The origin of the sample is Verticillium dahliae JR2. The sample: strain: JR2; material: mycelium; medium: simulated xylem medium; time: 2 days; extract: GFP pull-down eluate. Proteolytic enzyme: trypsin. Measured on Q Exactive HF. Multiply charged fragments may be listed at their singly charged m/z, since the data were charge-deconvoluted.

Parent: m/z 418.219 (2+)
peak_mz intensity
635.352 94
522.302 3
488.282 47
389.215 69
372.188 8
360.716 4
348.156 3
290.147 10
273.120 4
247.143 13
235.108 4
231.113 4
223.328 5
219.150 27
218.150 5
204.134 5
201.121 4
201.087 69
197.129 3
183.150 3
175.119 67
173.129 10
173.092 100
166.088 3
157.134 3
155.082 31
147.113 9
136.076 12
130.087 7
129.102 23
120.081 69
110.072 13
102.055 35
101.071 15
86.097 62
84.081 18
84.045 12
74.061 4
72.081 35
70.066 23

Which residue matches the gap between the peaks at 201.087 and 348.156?
Observed 147.069, residue mass 147.068, matched to phenylalanine (F).

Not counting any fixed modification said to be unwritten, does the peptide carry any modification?
No, nothing to report.

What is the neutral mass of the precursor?
M = (m/z − 1.00728) × 2 = 834.423 Da.

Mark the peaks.
175.119 → y1+ +R
290.147 → y2+ +D
389.215 → y3+ +V
488.282 → y4+ +V
635.352 → y5+ +F
201.087 → b2+ +AE
348.156 → b3+ +F
273.120 → y2-NH3+
372.188 → y3-NH3+
173.092 → a2+
219.150 → internal FV-CO
247.143 → internal FV
72.081 → immonium V
84.045 → immonium E-H2O
102.055 → immonium E
120.081 → immonium F

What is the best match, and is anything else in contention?
1) AEFVVDR (high)

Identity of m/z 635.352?
The identity of the m/z 635.352 peak is y5+: the last 5 residues (FVVDR), charge 1+.

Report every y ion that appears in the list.
y1, y2, y3, y4 and y5.

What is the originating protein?
Tyrosine--tRNA ligase (VDGE_07692, A0A444S4S3), residues 279 to 285 (not unique: other genes encoding it, 1).

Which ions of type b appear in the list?
b2 and b3.